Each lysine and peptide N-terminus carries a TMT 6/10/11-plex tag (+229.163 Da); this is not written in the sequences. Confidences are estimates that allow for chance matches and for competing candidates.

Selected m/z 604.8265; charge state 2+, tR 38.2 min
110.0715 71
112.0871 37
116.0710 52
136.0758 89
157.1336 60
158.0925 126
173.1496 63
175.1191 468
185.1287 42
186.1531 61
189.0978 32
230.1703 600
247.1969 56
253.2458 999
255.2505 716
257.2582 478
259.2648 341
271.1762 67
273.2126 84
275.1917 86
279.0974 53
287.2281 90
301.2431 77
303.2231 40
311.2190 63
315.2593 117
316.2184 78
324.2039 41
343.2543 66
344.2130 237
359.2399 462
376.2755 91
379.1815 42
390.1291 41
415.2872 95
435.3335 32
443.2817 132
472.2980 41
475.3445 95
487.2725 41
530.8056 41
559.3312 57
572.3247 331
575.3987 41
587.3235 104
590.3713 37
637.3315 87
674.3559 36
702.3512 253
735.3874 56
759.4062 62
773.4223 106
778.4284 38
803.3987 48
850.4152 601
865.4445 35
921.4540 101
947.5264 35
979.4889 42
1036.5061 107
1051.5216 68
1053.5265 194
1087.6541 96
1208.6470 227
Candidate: NVEYDALR
Match probability: 99%
Competing matches: n/a
PTMs: only the fixed ones
Chemical formula: C50[13C]4H86N13[15N]O17
Precursor error: -1.3 ppm
Bonds covered: 7 of 7
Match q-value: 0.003
Precursor neutral mass: 1207.638 Da
Stretches of unproven order: none
Annotated peaks: 112.0871 Imm-R-NH3 | 136.0758 Imm-Y | 158.0925 y1-NH3 | 175.1191 y1 | 230.1703 cleaved tag | 271.1762 y2-NH3 | 316.2184 a1 | 344.2130 b1 | 359.2399 y3 | 415.2872 a2 | 443.2817 b2 | 572.3247 b3 | 637.3315 y5 | 735.3874 b4 | 850.4152 b5 | 865.4445 y7 | 921.4540 b6 | 1208.6470 precursor

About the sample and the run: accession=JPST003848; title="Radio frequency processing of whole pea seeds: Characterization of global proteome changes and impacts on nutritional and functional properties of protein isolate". The sample originates from Lathyrus oleraceus subsp. oleraceus. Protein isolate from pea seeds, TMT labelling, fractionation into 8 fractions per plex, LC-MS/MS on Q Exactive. The sample: material: seed protein isolate. Enzyme used for proteolysis: trypsin. Spectra were acquired on Q Exactive.